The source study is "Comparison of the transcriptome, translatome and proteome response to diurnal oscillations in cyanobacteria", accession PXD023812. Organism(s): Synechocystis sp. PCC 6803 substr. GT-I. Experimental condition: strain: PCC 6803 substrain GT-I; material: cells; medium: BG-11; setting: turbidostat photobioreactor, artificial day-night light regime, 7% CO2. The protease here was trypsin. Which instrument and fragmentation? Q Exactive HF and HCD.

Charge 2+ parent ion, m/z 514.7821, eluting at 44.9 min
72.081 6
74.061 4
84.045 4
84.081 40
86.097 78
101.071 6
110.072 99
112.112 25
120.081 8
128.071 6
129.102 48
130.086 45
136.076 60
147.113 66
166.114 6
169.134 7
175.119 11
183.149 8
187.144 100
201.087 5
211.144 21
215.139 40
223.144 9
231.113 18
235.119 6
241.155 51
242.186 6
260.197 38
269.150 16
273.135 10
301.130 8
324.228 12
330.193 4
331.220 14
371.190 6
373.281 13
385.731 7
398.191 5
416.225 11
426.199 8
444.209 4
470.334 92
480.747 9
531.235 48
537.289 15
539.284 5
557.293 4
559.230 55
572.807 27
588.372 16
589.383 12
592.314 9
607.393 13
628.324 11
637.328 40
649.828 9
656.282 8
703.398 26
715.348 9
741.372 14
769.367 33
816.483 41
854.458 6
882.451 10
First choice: (pyro)-QFYHPLLK
Conf.: 99%
Runners-up: n/a
Formula: C52H73N11O11; Monoisotopic mass: 1027.5491 Da; Mass error: +0.5 ppm; Matched intensity: 61%; Bonds covered: 6 of 7; Protein's organism: Synechocystis sp.
Identified fragments:
84.045 → a1
84.081 → immonium K-NH3
86.097 → immonium L/I
101.071 → immonium Q
110.072 → immonium H
120.081 → immonium F
129.102 → y1-H2O
130.086 → y1-NH3
136.076 → immonium Y
147.113 → y1
183.149 → int. PL-CO
211.144 → int. PL
231.113 → a2
235.119 → int. HP
242.186 → y2-H2O
260.197 → y2
273.135 → int. YH-CO
301.130 → int. YH
324.228 → int. PLL
373.281 → y3
385.731 → y6^2
470.334 → y4
531.235 → a4
559.230 → b4
607.393 → y5
656.282 → b5
741.372 → a6
769.367 → b6
854.458 → a7
882.451 → b7